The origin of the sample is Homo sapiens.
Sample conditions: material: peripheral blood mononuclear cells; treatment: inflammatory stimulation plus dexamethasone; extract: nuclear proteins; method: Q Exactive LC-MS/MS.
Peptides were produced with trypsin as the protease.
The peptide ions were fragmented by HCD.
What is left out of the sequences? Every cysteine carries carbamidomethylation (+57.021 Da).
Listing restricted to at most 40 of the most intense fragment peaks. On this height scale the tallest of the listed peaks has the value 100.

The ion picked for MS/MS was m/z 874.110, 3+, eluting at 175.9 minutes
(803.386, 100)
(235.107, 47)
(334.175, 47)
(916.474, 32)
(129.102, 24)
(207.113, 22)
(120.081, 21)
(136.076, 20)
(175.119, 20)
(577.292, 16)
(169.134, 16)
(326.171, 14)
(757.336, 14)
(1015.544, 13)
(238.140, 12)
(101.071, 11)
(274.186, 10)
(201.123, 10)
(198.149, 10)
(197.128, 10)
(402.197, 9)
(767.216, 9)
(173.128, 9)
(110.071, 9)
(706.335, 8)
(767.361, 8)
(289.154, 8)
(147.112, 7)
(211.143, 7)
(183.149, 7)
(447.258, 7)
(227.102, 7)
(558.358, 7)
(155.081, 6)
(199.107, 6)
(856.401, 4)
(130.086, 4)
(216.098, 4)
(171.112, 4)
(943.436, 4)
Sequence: SFVLPVESTQDVSSQVIPESSEVR isolated at M+1
Certainty: 0.90
Other candidates: none in contention
Modified residues: none
Theoretical neutral mass: 2618.3075 Da
Matched intensity: 73%
Backbone bonds with an ion: 10 of 23
From protein: Beta/gamma crystallin domain-containing protein 1 (CRYBG1, Q9Y4K1)
Neutral mass: 2619.308 Da (M+1 peak)
Explained peaks:
(803.386, 100) "y7"
(235.107, 47) "b2"
(334.175, 47) "b3"
(916.474, 32) "y8"
(129.102, 24) "unknown"
(207.113, 22) "a2"
(120.081, 21) "imm F"
(136.076, 20) "unknown"
(175.119, 20) "y1"
(577.292, 16) "y5"
(169.134, 16) "PV-CO internal"
(326.171, 14) "PVE internal"
(757.336, 14) "unknown"
(1015.544, 13) "y9"
(238.140, 12) "unknown"
(101.071, 11) "imm Q"
(274.186, 10) "y2"
(201.123, 10) "unknown"
(198.149, 10) "unknown"
(197.128, 10) "PV internal"
(402.197, 9) "y7++"
(767.216, 9) "unknown"
(173.128, 9) "unknown"
(110.071, 9) "unknown"
(706.335, 8) "y6"
(767.361, 8) "unknown"
(289.154, 8) "y5++"
(147.112, 7) "unknown"
(211.143, 7) "LP internal"
(183.149, 7) "LP-CO internal"
(447.258, 7) "b4"
(227.102, 7) "PE internal"
(558.358, 7) "unknown"
(155.081, 6) "unknown"
(199.107, 6) "PE-CO internal"
(856.401, 4) "unknown"
(130.086, 4) "unknown"
(216.098, 4) "SQ internal"
(171.112, 4) "unknown"
(943.436, 4) "unknown"